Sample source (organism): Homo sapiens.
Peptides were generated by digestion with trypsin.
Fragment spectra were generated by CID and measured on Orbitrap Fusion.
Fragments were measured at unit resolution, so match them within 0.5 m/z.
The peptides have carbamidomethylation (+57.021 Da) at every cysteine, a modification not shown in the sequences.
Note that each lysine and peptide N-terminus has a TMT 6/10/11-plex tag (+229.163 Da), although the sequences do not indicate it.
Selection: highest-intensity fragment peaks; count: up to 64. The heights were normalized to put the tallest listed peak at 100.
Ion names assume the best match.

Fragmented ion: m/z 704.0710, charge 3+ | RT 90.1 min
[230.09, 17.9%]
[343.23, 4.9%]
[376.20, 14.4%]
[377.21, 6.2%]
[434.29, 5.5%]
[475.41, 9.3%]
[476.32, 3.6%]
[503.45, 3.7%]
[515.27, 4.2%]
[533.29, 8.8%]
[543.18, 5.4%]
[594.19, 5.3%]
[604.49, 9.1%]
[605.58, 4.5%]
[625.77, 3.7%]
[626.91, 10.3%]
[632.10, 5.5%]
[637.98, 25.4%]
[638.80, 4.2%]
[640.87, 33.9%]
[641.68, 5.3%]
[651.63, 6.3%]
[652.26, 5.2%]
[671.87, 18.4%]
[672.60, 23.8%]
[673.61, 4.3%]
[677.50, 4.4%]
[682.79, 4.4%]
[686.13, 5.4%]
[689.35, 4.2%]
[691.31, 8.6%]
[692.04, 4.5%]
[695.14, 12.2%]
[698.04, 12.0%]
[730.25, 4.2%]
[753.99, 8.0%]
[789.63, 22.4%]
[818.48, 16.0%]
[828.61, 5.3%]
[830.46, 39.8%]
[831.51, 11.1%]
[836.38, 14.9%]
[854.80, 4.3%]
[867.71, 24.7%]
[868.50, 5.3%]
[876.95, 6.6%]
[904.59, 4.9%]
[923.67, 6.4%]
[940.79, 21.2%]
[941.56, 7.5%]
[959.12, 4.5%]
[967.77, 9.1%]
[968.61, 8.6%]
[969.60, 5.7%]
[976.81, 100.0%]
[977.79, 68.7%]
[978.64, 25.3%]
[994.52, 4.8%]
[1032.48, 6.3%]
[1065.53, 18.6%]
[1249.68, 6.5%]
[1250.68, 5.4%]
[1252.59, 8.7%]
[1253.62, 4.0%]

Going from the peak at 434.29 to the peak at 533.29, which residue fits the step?
It works out to 99.00, which fits valine (V) (residue mass 99.07).

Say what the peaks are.
y_1+ = 376.20 | y_2+ = 475.41 | y_3+ = 604.49 | y_5+ = 830.46 | y_7++ = 637.98 | y_10++ = 789.63 | y_12++ = 867.71 | b_2+ = 434.29 | b_3+ = 533.29 | b_6+ = 836.38 | b_8++ = 640.87 | b_10++ = 753.99 | b_11++ = 818.48 | b_3-H2O+ = 515.27 | precursor-H2O+++ = 698.04 | y_2+ isotope = 476.32 | y_3+ isotope = 605.58 | y_5+ isotope = 831.51

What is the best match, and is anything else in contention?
{"FGVSSESKPEEVK": 0.99}

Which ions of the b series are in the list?
b2, b3, b6, b8, b10 and b11.

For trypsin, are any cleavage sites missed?
None were missed.

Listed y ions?
y1, y2, y3, y5, y7, y10 and y12.

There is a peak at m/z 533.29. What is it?
The identity of the m/z 533.29 peak is b_3+: the first 3 residues (FGV), charge 1+.